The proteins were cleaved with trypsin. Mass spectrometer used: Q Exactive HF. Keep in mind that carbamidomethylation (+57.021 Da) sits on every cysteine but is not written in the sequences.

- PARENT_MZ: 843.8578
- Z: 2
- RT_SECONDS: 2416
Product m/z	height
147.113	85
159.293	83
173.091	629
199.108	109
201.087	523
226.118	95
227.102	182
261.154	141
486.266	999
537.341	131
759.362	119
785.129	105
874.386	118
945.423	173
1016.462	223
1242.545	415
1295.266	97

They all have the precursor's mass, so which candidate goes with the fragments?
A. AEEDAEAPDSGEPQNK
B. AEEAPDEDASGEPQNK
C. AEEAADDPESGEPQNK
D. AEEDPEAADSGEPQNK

Candidate D: AEEDPEAADSGEPQNK.

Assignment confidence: secure
Peaks accounted for: y1 147.11; a2 173.09; internal PE-CO 199.11; b2 201.09; internal PQ 226.12; internal PE 227.10; y2 261.15; y4 486.27; y7 759.36; y8 874.39; y9 945.42; y10 1016.46; y12 1242.55